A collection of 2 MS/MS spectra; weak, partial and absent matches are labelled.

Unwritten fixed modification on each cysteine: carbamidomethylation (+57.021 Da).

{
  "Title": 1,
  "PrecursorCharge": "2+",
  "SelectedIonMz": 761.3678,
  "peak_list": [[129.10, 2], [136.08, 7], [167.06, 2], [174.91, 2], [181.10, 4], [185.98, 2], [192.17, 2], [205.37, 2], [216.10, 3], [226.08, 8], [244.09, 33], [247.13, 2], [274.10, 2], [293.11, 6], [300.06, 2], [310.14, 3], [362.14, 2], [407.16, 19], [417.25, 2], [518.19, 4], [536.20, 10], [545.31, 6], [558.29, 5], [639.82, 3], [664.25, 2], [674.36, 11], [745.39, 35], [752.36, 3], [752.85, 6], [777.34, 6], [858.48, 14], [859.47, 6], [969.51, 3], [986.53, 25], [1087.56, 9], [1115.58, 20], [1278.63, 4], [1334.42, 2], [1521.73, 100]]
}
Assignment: [Formyl]-SQYEQLAEQNRK 0.70; or S[Formyl]QYEQLAEQNRK 0.15
Same sequence; the site is what is uncertain.
Protein match: Keratin, type I cytoskeletal 10 (KRT10, P13645)
Ions assigned, taking the likeliest candidate: {"129.10": "y1-H2O", "136.08": "imm(Y)", "216.10": "a2", "226.08": "b2-H2O", "244.09": "b2", "293.11": "internal YE", "407.16": "b3", "417.25": "y3", "518.19": "b4-H2O", "536.20": "b4", "545.31": "y4", "558.29": "y9++", "639.82": "y10++", "664.25": "b5", "674.36": "y5", "745.39": "y6", "752.36": "precursor-H2O++", "752.85": "precursor-NH3++", "777.34": "b6", "858.48": "y7", "969.51": "y8-NH3", "986.53": "y8", "1115.58": "y9", "1278.63": "y10", "1521.73": "precursor"}

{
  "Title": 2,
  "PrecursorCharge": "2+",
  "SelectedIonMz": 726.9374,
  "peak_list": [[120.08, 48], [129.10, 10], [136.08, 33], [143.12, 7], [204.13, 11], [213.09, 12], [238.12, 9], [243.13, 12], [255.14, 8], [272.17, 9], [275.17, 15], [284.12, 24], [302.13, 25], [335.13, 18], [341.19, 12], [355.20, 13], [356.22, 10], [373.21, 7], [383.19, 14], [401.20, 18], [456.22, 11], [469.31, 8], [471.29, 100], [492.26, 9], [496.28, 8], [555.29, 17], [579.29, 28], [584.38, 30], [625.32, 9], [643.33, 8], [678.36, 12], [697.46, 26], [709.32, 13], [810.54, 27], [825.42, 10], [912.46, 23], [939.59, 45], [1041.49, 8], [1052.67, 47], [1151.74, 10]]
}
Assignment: not identified

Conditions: In terms of species, the sample is from Flavobacterium johnsoniae. Proteolysis: trypsin. For these measurements the instrument was Q Exactive Plus. Peaks come from MaxQuant's processed lists, in which most multiply charged fragments are given as 1+.